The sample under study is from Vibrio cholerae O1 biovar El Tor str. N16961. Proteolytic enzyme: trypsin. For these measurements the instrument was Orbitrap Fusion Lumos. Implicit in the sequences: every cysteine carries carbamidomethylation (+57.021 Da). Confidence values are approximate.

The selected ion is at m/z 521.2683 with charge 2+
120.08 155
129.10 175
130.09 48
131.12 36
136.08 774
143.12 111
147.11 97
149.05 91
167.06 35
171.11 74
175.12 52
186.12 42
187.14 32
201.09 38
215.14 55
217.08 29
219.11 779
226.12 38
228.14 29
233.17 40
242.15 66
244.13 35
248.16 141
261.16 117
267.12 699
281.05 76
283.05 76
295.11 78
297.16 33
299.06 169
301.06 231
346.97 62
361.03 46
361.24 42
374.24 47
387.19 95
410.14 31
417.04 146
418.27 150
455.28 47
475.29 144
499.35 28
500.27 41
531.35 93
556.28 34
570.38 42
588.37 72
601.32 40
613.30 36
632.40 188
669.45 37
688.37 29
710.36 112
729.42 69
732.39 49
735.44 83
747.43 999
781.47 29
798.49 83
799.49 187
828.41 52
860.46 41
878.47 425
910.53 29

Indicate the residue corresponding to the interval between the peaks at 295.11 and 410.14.
Here the gap is 115.03, a match for aspartate (D) with its residue mass of 115.03.

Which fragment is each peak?
| m/z | ion |
|---|---|
| 147.11 | y1 +K |
| 248.16 | y2 +T |
| 361.24 | y3 +L |
| 418.27 | y4 +G |
| 531.35 | y5 +L |
| 632.40 | y6 +T |
| 747.43 | y7 +D |
| 878.47 | y8 +M |
| 295.11 | b2 +YM |
| 410.14 | b3 +D |
| 129.10 | y1-H2O |
| 130.09 | y1-NH3 |
| 729.42 | y7-H2O |
| 860.46 | y8-H2O |
| 267.12 | a2 |
| 187.14 | internal-TL-CO |
| 215.14 | internal-TL |
| 217.08 | internal-DT |
| 387.19 | internal-DTLG |
| 136.08 | Y immonium |

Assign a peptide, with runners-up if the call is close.
  YMDTLGLTK (prob. 99%)
Probable co-eluting peptide: VAEGKDEVFITLNK (3+), giving b2 171.11, y2 261.16, y3 374.24, y4 475.29, y5 588.37, y6 735.44, b8 828.41